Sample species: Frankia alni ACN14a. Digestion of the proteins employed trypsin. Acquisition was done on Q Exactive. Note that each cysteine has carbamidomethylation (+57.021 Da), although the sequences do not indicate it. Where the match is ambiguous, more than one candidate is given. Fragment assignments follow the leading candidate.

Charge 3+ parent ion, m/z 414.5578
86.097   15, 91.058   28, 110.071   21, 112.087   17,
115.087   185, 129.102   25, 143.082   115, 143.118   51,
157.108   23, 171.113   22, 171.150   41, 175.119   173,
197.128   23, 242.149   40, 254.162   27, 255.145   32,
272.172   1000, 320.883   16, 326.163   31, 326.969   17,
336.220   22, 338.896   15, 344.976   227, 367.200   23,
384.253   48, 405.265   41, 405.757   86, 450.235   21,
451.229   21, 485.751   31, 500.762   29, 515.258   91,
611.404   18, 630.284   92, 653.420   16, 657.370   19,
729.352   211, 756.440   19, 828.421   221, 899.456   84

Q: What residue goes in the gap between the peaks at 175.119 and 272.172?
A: The two peaks differ by 97.053; this matches proline (P), residue mass 97.053.

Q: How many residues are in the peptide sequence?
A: The peptide is 11 residues long.

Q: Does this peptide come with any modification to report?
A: No, none.

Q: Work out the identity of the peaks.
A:
175.119	y_1
272.172	y_2
451.229	y_7++
500.762	y_8++
367.200	y_9+++
143.082	b_2
242.149	b_3
485.751	b_9++
157.108	y_1-H2O
254.162	y_2-H2O
255.145	y_2-NH3
115.087	a_2
143.118	internal-AV-CO
171.113	internal-AV
515.258	internal-DKDR
112.087	imm(R-NH3)

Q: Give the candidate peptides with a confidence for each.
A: AAVVDKDRDPR
Estimated probability: 99%